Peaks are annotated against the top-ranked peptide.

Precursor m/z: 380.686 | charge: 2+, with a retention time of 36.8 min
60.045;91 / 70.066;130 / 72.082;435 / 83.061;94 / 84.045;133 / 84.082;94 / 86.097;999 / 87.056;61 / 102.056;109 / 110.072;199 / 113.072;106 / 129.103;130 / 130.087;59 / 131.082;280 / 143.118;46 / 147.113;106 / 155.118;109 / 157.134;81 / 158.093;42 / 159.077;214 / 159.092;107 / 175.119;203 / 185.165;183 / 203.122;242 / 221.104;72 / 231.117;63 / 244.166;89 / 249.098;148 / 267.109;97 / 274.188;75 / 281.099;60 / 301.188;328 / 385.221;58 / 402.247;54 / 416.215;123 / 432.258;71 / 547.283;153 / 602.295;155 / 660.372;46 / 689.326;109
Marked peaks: y_1 at 147.113, y_2 at 244.166, y_3 at 301.188, y_4 at 416.215, y_5 at 602.295, y_6 at 689.326, b_2 at 159.077, y_1-H2O at 129.103, y_1-NH3 at 130.087, a_2 at 131.082, imm(S) at 60.045, imm(P) at 70.066, imm(K-NH3) at 84.082, imm(W) at 159.092
Assignment: ASWDGPK
Confidence in the match: 0.99
PTMs: none
Matched intensity: 34%
Bonds covered: 6 of 6
Precursor neutral mass: 759.357 Da
Stretches of unproven order: none

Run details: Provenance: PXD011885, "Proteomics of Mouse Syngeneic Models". The biological source of the sample is Mus musculus. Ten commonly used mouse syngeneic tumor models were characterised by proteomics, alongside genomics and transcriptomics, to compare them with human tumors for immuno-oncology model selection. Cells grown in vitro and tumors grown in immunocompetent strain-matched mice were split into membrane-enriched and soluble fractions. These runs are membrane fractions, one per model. The sample: strain: A20; tumor type: B cell lymphoma; extract: membrane-enriched fraction. Protein digestion was performed with trypsin. The measurements used Q Exactive as the mass spectrometer and HCD for fragmentation.